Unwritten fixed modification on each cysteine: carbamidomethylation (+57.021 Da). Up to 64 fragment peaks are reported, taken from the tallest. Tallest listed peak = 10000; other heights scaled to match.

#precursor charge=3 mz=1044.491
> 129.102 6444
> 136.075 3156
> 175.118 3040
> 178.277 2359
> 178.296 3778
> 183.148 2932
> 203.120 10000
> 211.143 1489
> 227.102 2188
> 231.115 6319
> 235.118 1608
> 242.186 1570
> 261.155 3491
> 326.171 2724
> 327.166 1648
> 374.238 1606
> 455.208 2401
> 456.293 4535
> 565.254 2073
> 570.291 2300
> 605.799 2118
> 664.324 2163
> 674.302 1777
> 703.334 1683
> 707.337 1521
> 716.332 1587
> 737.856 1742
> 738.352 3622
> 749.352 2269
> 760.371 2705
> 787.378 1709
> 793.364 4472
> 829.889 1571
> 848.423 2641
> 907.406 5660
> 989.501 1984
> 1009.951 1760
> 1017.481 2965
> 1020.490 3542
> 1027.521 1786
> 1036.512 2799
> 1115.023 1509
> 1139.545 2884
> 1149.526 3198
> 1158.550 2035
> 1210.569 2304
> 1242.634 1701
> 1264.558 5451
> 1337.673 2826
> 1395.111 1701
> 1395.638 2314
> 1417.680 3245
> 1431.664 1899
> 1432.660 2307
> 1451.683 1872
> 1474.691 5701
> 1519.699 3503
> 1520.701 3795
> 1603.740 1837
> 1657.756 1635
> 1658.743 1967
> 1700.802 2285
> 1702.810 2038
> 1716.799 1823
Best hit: MVIGENVHHPTSEPEPLDELNEVQMMR
Probability: 99%
Could also be: none close
Molecular formula: C132H211N37O45S3; Monoisotopic mass: 3130.4522 Da; Explained intensity: 42%; Source protein: Uncharacterized protein CXorf49 homolog (Q9D454); Position in protein: 177-203; Species: Mus musculus; Precursor neutral mass: 3130.451 Da; Order not fixed by the main ion series: M1-V2, I3-H9, P10-E13, P16-L17, Q24-M26
Fragment assignments: 175.118 y1, 203.120 a2, 231.115 b2, 326.171 internal PLD, 455.208 internal EPLD, 565.254 y4, 664.324 y5, 707.337 b13-18^2, 716.332 b13^2, 737.856 y12^2, 793.364 y6, 907.406 y7, 1017.481 b9, 1020.490 y8, 1149.526 y9, 1264.558 y10, 1431.664 b13, 1432.660 b13 13C, 1474.691 y12, 1603.740 y13, 1657.756 b15, 1700.802 y14

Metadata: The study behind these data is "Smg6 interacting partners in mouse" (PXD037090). The biological material was derived from Mus musculus. Sample details: material: chromatoid body from testis; genotype: Smg6 germ-cell conditional knockout (Ngn3-Cre); extract: DDX4 immunoprecipitation (chromatoid body isolation). Peptides were produced with trypsin as the protease. Fragmentation: HCD; instrument: LTQ Orbitrap Elite.